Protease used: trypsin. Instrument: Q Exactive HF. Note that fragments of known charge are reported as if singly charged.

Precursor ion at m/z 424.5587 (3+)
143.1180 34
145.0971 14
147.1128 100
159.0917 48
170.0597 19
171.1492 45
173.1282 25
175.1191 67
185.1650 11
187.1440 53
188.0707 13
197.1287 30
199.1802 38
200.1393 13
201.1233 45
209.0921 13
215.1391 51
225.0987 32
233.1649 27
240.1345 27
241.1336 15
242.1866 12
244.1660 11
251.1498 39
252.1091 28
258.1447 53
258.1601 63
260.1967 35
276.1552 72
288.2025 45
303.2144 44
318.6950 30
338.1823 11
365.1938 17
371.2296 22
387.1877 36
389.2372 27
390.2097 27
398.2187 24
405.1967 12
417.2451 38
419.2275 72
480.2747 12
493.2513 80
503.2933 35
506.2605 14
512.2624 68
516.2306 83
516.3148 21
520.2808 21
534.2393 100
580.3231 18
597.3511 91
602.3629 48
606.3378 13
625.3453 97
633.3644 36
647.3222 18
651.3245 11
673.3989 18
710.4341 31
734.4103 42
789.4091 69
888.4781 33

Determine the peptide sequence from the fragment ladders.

For precursor m/z 424.5587 and charge 3+: neutral mass 1270.654 Da.

In the y series, reading runs from the C-terminus and begins at water plus a proton (19.018):
y1 147.1128: +128.0950 = K
y2 276.1552: +129.0424 = E
y3 405.1967: +129.0415 = E
y4 534.2393: +129.0426 = E
y5 647.3222: +113.0829 = L/I
From the final y ion to the whole peptide (MH+): 624.34 = unidentified residues

Take a proton (1.007) as the start and read the b series from the N-terminus:
b ion 398.2187: +397.2114 = unidentified residues
b ion 512.2624: +114.0437 = N
b ion 625.3453: +113.0829 = L/I

Putting the steps together: <397.2114>NLLEEEK. This is not a full sequence. Any L could be I.

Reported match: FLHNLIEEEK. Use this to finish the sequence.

The gap of 397.2114 is FLH, calculated 397.211.
Total: 1270.656 Da calculated, 1270.654 Da from the precursor.

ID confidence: near certain
Annotated peaks: 147.11 = y1, 276.16 = y2, 405.20 = y3, 534.24 = y4, 647.32 = y5, 506.26 = y8^2, 398.22 = b3, 512.26 = b4, 625.35 = b5, 258.14 = y2-H2O, 387.19 = y3-H2O, 516.23 = y4-H2O, 233.16 = a2, 597.35 = a5, 365.19 = internal LHN